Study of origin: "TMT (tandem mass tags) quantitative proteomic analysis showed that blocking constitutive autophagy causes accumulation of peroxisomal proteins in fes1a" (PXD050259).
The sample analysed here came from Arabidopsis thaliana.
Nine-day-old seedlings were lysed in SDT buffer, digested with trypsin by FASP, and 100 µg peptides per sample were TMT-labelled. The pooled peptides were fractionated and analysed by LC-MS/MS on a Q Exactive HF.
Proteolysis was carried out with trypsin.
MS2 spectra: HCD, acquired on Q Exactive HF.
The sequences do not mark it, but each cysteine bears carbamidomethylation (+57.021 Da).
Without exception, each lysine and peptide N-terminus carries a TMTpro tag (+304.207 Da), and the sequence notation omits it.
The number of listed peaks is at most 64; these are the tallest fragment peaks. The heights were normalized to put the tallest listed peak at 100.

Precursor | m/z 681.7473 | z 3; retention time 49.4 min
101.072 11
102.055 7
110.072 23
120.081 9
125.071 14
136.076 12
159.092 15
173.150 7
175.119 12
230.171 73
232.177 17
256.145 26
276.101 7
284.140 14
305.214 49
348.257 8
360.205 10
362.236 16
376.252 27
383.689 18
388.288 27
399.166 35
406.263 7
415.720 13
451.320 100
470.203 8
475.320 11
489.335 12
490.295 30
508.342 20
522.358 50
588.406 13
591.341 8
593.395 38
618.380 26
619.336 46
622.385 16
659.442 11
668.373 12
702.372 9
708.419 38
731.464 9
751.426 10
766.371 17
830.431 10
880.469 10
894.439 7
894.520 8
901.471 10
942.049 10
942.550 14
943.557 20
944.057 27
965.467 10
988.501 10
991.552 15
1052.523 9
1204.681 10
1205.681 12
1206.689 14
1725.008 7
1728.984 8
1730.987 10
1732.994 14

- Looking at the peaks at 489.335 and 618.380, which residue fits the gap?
  Gap 129.045: glutamate (E), residue mass 129.043.

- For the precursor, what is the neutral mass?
  Neutral mass = 3 × (m/z − 1.00728) = 2042.220 Da.

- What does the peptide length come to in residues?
  Length: 10 residues.

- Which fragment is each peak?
  451.320: y1
622.385: y3
751.426: y4
880.469: y5
376.252: b1
489.335: b2
618.380: b3
731.464: b4
348.257: a1
102.055: E immonium
305.214: tag ion

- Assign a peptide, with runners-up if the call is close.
  ALELKEEGNK - 98%
Likely interfering peptide: GQEM(+15.99)QASPWDAAK (3+), giving b2 490.295, y2 522.358, y3 593.395, b3 619.336, y4 708.419, b4 766.371, b6 965.467, y6 991.552